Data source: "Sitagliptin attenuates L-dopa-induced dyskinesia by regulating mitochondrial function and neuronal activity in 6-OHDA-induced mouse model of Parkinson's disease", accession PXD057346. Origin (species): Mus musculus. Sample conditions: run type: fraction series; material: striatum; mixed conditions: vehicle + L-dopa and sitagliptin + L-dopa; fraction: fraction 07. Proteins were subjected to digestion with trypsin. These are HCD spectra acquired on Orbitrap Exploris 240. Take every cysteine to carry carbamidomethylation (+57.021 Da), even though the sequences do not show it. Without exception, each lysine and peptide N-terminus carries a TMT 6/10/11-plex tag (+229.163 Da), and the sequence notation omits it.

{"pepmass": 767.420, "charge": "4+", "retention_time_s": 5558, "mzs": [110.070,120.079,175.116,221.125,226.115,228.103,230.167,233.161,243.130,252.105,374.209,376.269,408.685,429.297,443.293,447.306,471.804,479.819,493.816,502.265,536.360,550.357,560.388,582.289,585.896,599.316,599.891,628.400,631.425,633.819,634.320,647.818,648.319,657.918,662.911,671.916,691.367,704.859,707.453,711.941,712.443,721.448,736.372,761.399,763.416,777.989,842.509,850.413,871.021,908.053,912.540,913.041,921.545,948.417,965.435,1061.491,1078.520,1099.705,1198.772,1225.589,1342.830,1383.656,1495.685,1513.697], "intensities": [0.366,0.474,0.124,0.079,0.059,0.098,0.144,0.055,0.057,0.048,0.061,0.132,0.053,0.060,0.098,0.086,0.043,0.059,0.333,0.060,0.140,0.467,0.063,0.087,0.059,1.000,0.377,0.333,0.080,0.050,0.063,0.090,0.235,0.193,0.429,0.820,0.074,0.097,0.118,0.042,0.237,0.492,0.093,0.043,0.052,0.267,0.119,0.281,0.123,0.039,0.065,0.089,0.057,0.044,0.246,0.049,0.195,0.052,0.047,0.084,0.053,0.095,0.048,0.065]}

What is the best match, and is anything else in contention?
AGKGLTIVGSVLEGTFLDNHPQAQR
Certainty: 99%
Lower-ranked matches: none

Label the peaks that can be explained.
m/z 175.116: y1
m/z 374.209: y3
m/z 502.265: y4
m/z 599.316: y5
m/z 736.372: y6
m/z 850.413: y7
m/z 965.435: y8
m/z 1078.520: y9
m/z 1225.589: y10
m/z 1383.656: y12
m/z 443.293: b5 2+
m/z 493.816: b6 2+
m/z 1099.705: b7
m/z 550.357: b7 2+
m/z 1198.772: b8
m/z 599.891: b8 2+
m/z 628.400: b9 2+
m/z 1342.830: b10
m/z 671.916: b10 2+
m/z 721.448: b11 2+
m/z 777.989: b12 2+
m/z 842.509: b13 2+
m/z 871.021: b14 2+
m/z 921.545: b15 2+
m/z 582.289: y5-NH3
m/z 948.417: y8-NH3
m/z 1061.491: y9-NH3
m/z 662.911: b10-H2O 2+
m/z 712.443: b11-H2O 2+
m/z 912.540: b15-H2O 2+
m/z 226.115: int PQ
m/z 243.130: int LE
m/z 252.105: int NH
m/z 110.070: imm. H
m/z 120.079: imm. F
m/z 230.167: cleaved tag
m/z 913.041: b15-H2O 2+ 13C

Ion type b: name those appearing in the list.
b5, b6, b7, b8, b9, b10, b11, b12, b13, b14 and b15.